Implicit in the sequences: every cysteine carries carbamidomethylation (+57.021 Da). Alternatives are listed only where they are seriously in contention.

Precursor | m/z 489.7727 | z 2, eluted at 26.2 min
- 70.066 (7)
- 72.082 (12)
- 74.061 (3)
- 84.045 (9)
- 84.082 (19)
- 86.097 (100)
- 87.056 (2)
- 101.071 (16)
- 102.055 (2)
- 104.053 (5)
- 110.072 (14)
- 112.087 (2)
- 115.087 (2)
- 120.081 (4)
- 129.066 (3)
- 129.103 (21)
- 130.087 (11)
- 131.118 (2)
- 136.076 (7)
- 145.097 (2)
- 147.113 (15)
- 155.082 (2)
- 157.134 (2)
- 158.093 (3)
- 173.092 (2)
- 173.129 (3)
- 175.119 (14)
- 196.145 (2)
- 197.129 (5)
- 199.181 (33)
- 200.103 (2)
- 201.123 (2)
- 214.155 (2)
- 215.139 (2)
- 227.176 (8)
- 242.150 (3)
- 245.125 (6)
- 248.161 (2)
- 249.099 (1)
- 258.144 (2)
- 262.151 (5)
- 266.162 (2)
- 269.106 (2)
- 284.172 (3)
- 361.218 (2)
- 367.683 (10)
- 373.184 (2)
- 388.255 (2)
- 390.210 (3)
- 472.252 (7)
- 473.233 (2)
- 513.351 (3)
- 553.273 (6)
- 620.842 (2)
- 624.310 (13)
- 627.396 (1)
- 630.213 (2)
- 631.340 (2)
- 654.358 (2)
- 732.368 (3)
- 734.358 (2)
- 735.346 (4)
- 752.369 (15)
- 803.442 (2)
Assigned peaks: imm. L/I (86.097) | a2 (199.181) | imm. Q (101.071) | y6 (752.369) | y1 (175.119) | y5 (624.310) | y6-H2O++ (367.683) | imm. Q-NH3 (84.045) | b2 (227.176) | imm. Y (136.076) | y2-NH3 (245.125) | y4 (553.273) | y2 (262.151) | y6-NH3 (735.346) | LQ internal (242.150) | y3 (390.210) | y1-NH3 (158.093) | imm. R-NH3 (112.087) | LQ-CO internal (214.155) | y3-NH3 (373.184) | QA internal (200.103) | y6-H2O (734.358)
Peptide call: LLQAYQSR 0.99
Formula: C43H71N13O13 | Calculated monoisotopic mass: 977.5294 Da | Intensity explained: 59%

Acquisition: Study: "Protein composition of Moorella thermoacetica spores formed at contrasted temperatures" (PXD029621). Organism(s): Moorella thermoacetica ATCC 39073. The sample: strain: ATCC 39073; material: spores; treatment: sporulation at 55 °C; medium: meat liver agar; extract: total spore protein extract. Proteolysis was carried out with trypsin. Precursors were fragmented using HCD; instrument: Exactive Plus.